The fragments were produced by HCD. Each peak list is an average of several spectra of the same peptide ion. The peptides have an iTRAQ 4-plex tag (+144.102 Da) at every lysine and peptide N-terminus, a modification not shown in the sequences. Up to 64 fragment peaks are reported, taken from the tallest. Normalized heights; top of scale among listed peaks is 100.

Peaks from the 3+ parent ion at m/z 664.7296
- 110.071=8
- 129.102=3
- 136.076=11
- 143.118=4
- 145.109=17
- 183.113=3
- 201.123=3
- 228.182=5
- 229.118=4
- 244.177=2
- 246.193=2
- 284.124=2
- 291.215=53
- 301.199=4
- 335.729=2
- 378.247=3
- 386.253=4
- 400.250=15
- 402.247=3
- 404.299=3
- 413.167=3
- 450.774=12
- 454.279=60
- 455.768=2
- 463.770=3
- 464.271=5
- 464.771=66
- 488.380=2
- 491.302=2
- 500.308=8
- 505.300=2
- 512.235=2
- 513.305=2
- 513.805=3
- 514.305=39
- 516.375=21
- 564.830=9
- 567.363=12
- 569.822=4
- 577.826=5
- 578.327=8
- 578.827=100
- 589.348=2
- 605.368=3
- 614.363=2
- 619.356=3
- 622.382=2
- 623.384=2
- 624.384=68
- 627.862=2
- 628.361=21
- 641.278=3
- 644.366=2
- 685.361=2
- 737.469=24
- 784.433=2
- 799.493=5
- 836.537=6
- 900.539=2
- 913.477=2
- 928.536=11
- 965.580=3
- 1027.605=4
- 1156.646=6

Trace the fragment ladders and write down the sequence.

The uncharged mass of the precursor at m/z 664.7296 (3+) is 1991.167 Da.

y series, read from the C-terminus, beginning at water plus a proton (19.018):
y1 291.215: +272.197 = K(+144.10)
y2 454.279: +163.064 = Y
y3 567.363: +113.084 = L/I
y4 624.384: +57.021 = G
y5 737.469: +113.085 = L/I
y6 836.537: +99.068 = V
y7 965.580: +129.043 = E
Last y -> MH+ (whole peptide): 1026.59 = a gap (residues unknown)

b ions read from the N-terminal end; the starting point is a proton (1.007):
b1 244.177: +243.170 = V with the terminal +144.10
b2 516.375: +272.198 = K(+144.10)
b? 799.493: +283.118 = possibly P + W
b? 928.536: +129.043 = E
b? 1027.605: +99.069 = V
b? 1156.646: +129.041 = E

Together the steps give VK[gap 283.118]EVEVLGLYK, with each open stretch written as its mass. Each L may be isoleucine.

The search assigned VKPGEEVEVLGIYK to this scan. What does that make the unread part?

283.118 = PGE (calculated 283.117)
The peptide's calculated mass is 1991.167 Da.

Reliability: secure
Explained peaks: 291.215 y1 +K; 454.279 y2 +Y; 567.363 y3 +I; 624.384 y4 +G; 737.469 y5 +L; 836.537 y6 +V; 965.580 y7 +E; 244.177 b1 +V; 516.375 b2 +K; 335.729 b4^2 +PG; 799.493 b5 +E; 400.250 b5^2; 928.536 b6 +E; 464.771 b6^2; 1027.605 b7 +V; 514.305 b7^2; 1156.646 b8 +E; 578.827 b8^2; 628.361 b9^2 +V; 455.768 b6-18^2; 505.300 b7-18^2; 569.822 b8-18^2; 619.356 b9-18^2; 488.380 a2; 900.539 a6; 201.123 internal EV-28; 229.118 internal EV; 284.124 internal PGE; 413.167 internal PGEE; 512.235 internal PGEEV; 641.278 internal PGEEVE; 136.076 immonium Y; 145.109 whole tag